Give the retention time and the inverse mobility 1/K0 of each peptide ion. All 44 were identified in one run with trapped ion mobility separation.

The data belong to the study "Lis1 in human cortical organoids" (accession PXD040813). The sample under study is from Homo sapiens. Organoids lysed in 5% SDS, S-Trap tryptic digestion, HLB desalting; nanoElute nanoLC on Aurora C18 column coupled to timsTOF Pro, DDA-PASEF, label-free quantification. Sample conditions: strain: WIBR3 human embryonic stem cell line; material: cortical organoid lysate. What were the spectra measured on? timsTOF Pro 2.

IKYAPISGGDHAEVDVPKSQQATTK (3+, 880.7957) RT 29.5 min; 1/K0 = 0.996
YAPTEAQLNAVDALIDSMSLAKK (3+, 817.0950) RT 83.4 min; 1/K0 = 0.979
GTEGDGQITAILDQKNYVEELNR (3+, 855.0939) RT 61.6 min; 1/K0 = 0.935
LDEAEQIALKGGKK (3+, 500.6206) RT 18.8 min; 1/K0 = 0.757
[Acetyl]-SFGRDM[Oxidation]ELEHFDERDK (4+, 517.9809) RT 36.4 min; 1/K0 = 0.732
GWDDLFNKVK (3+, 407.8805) RT 54.8 min; 1/K0 = 0.719
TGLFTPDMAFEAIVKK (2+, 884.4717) RT 71.2 min; 1/K0 = 1.106
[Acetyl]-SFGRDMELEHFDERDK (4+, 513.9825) RT 45.2 min; 1/K0 = 0.746
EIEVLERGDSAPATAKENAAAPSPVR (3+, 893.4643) RT 37.4 min; 1/K0 = 1.068
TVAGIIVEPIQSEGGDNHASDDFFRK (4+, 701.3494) RT 57.8 min; 1/K0 = 0.926
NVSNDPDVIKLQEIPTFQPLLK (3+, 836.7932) RT 75.1 min; 1/K0 = 0.913
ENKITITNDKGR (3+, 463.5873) RT 7.0 min; 1/K0 = 0.766
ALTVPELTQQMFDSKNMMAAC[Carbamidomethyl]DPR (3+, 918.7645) RT 70.3 min; 1/K0 = 1.090
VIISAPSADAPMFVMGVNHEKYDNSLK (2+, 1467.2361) RT 61.6 min; 1/K0 = 1.366
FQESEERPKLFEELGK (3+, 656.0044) RT 43.5 min; 1/K0 = 0.892
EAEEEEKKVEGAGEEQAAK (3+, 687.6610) RT 13.8 min; 1/K0 = 0.885
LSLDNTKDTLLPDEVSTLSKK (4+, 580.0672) RT 54.1 min; 1/K0 = 0.847
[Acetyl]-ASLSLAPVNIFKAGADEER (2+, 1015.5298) RT 77.0 min; 1/K0 = 1.178
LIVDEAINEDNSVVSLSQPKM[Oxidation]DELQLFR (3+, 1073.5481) RT 76.0 min; 1/K0 = 1.053
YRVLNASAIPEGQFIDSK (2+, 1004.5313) RT 53.6 min; 1/K0 = 1.137
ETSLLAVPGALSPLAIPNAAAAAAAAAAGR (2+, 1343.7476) RT 99.6 min; 1/K0 = 1.334
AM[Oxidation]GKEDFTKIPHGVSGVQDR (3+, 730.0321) RT 28.7 min; 1/K0 = 0.896
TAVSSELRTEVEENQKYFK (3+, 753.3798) RT 46.7 min; 1/K0 = 0.960
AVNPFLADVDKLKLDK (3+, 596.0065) RT 58.2 min; 1/K0 = 0.822
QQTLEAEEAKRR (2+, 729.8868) RT 4.2 min; 1/K0 = 0.981
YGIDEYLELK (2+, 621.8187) RT 60.3 min; 1/K0 = 0.914
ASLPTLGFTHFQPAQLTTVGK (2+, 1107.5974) RT 66.9 min; 1/K0 = 1.225
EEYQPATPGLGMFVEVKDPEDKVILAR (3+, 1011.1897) RT 67.3 min; 1/K0 = 1.033
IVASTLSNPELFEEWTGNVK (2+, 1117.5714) RT 74.1 min; 1/K0 = 1.176
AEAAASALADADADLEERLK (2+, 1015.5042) RT 58.2 min; 1/K0 = 1.230
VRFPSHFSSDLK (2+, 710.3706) RT 33.9 min; 1/K0 = 0.986
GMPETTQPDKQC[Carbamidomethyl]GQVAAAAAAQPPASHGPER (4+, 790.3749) RT 29.6 min; 1/K0 = 0.982
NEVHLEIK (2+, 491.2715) RT 18.7 min; 1/K0 = 0.795
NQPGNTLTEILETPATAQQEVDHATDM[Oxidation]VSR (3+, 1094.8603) RT 71.0 min; 1/K0 = 1.042
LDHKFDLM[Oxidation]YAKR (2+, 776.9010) RT 23.7 min; 1/K0 = 1.033
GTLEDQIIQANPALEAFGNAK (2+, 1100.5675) RT 74.3 min; 1/K0 = 1.193
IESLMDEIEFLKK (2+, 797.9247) RT 67.5 min; 1/K0 = 1.048
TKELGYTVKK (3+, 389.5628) RT 7.4 min; 1/K0 = 0.692
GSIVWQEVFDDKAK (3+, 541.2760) RT 54.1 min; 1/K0 = 0.770
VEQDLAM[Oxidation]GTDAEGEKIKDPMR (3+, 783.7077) RT 33.0 min; 1/K0 = 0.933
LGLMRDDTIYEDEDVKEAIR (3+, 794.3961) RT 52.7 min; 1/K0 = 1.000
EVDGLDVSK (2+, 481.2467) RT 22.7 min; 1/K0 = 0.786
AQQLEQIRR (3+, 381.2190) RT 9.8 min; 1/K0 = 0.670
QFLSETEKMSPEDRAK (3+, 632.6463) RT 26.1 min; 1/K0 = 0.870